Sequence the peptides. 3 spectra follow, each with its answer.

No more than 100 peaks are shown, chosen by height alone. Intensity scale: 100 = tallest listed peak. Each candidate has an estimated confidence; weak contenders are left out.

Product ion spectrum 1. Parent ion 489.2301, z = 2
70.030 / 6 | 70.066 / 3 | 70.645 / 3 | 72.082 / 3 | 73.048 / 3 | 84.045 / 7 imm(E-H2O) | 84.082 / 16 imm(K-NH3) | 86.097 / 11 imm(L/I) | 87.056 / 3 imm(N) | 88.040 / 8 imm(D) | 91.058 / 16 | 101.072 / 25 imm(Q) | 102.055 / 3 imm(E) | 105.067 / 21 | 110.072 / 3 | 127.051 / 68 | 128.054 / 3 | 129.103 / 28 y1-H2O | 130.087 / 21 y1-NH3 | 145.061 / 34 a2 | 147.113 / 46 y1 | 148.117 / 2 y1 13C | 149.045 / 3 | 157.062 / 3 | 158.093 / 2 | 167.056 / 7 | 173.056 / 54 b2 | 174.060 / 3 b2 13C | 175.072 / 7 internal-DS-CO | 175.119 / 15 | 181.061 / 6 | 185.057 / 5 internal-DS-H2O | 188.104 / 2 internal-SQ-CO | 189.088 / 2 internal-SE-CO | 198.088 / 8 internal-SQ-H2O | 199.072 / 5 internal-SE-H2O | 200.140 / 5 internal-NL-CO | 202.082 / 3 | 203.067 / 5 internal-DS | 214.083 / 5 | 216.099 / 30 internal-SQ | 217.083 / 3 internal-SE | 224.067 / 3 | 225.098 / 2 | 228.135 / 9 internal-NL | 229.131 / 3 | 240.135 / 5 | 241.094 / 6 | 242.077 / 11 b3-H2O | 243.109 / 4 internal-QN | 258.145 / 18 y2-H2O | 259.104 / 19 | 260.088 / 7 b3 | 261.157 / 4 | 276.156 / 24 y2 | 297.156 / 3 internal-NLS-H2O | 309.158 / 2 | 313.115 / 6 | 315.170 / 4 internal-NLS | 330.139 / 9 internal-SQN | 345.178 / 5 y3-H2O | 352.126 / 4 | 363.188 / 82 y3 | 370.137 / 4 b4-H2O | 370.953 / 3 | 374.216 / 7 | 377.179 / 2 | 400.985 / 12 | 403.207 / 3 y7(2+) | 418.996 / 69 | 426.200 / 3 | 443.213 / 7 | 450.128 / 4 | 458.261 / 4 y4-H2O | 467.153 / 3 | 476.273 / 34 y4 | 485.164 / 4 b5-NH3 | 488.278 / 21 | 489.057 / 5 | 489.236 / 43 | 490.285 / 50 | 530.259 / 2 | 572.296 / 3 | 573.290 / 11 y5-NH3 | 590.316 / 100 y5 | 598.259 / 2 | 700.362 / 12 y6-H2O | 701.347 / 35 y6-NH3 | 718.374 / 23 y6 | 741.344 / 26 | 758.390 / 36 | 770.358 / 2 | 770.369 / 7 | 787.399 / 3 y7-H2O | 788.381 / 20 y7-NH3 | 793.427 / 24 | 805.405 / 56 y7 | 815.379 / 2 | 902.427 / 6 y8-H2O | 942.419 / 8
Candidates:
1) GDSQNLSEK (99%)

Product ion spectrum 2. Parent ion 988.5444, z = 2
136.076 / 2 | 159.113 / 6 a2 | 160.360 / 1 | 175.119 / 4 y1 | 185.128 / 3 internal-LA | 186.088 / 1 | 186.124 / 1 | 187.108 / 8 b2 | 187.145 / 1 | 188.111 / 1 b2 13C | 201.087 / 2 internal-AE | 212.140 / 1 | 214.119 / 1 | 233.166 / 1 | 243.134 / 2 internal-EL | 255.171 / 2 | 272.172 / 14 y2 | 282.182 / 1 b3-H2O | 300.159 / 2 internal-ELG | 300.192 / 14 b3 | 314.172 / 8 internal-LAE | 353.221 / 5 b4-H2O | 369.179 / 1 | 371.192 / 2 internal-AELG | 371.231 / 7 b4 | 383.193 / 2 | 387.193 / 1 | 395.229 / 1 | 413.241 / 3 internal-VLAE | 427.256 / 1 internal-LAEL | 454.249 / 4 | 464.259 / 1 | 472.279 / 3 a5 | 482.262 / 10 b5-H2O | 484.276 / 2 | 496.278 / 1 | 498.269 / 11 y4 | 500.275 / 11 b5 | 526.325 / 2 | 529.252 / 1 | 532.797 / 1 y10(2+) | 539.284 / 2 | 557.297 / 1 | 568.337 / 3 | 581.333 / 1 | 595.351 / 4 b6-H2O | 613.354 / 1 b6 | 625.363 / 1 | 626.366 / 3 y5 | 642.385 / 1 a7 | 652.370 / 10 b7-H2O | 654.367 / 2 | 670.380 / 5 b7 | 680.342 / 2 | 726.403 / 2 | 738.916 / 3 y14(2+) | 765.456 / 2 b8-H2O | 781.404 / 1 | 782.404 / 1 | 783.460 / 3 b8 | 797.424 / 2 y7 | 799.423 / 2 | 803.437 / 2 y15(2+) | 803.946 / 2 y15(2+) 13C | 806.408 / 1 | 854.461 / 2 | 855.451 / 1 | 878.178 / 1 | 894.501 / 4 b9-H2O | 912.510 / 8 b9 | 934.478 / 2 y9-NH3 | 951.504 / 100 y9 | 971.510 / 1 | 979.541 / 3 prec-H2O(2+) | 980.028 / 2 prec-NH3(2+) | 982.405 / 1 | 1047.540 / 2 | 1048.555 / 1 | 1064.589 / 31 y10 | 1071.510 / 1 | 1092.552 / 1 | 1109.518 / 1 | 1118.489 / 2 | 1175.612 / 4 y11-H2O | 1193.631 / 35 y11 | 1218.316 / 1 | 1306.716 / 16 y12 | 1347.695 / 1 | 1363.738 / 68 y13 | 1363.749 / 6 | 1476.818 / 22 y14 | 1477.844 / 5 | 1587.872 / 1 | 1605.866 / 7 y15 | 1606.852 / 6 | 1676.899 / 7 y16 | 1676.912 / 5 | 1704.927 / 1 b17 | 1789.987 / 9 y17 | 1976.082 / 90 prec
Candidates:
1) SVLAELGLELPGGNKPEPR (99%)

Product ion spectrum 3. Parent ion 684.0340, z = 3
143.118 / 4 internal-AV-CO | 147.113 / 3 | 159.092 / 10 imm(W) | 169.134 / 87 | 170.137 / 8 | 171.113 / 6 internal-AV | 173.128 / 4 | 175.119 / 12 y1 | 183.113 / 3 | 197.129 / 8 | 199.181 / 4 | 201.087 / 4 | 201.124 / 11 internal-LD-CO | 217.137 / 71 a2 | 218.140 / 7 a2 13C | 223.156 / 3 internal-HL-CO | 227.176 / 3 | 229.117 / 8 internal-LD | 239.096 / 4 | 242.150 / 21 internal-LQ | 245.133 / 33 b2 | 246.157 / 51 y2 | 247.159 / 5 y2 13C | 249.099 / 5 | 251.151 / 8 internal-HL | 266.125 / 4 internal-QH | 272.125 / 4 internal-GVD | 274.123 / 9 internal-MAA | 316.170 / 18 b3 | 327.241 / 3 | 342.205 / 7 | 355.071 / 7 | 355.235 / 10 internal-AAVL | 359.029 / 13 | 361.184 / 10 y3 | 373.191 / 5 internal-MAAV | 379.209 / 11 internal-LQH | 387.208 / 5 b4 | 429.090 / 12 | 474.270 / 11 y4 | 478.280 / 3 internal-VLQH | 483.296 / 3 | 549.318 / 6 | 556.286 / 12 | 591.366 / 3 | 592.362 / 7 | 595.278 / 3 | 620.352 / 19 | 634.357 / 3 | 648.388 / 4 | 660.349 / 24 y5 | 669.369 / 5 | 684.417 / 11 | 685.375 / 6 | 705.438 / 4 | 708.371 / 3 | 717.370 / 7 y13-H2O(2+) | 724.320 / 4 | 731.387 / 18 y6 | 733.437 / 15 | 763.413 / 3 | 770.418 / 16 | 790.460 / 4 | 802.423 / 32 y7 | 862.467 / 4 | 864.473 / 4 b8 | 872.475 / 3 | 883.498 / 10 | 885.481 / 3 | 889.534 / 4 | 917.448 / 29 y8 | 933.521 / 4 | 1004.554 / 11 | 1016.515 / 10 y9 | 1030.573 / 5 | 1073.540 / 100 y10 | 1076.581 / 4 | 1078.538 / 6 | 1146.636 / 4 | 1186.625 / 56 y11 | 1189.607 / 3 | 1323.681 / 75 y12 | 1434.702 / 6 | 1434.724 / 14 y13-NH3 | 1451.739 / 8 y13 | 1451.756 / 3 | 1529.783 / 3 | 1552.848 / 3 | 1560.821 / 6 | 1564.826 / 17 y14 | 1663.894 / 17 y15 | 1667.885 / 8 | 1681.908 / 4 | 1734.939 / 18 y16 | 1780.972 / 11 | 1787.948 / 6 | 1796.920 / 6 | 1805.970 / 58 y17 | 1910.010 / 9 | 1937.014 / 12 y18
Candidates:
1) LMAAVLQHLGVDAAWLDAR (99%)

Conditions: Taxonomy: Enterobacter cloacae. Protease: trypsin. Run on Q Exactive Plus. The peak lists were processed by MaxQuant, which moves fragments of known charge to their 1+ m/z.